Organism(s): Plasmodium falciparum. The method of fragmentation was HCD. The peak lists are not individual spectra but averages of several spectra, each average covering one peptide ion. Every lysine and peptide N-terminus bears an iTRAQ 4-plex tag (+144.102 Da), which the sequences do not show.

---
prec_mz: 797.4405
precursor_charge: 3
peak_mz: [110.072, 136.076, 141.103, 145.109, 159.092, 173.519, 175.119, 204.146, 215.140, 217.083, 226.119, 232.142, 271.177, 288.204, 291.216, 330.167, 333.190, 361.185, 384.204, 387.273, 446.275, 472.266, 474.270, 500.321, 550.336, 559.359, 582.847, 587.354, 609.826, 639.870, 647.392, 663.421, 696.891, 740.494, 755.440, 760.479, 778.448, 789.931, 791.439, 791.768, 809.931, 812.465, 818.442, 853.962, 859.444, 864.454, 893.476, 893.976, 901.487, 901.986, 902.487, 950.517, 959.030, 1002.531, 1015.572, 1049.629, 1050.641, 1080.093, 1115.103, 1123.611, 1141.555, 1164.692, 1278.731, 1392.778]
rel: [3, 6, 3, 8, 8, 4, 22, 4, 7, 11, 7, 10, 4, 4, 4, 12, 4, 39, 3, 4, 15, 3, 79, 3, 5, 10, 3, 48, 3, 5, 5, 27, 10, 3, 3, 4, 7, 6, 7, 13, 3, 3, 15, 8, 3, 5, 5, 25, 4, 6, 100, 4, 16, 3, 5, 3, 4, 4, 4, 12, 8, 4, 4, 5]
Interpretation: SELLPAGWNNNKDLYVLR
Confidence in the match: high, 99%
Runners-up: none found
Modified residues: only the fixed ones
Molecular formula: C103[13C]6H172N28[15N]2O30
Calculated monoisotopic mass: 2389.2998 Da
Share of listed intensity explained: 84%
Residues the ladder does not order: none
Identified fragments: imm Y = 136.076 | whole tag = 145.109 | imm W = 159.092 | y1 = 175.119 | a1 = 204.146 | int(PAG) = 226.119 | b1 = 232.142 | y2-NH3 = 271.177 | y2 = 288.204 | a2 = 333.190 | b2 = 361.185 | y3 = 387.273 | a3 = 446.275 | b3 = 474.270 | y4 = 550.336 | a4 = 559.359 | y8^2 = 582.847 | b4 = 587.354 | y9^2 = 639.870 | y5 = 663.421 | y10^2 = 696.891 | b6 = 755.440 | y6 = 778.448 | y11^2 = 789.931 | p-H2O^3 = 791.439 | p-NH3^3 = 791.768 | y12-NH3^2 = 809.931 | b7 = 812.465 | y12^2 = 818.442 | y13^2 = 853.962 | b13^2 = 864.454 | y14-H2O^2 = 893.476 | y14-NH3^2 = 893.976 | y14^2 = 902.487 | y15-NH3^2 = 950.517 | y15^2 = 959.030 | b15^2 = 1002.531 | y16^2 = 1015.572 | y7 = 1050.641 | y17^2 = 1080.093 | y8 = 1164.692 | y9 = 1278.731 | y10 = 1392.778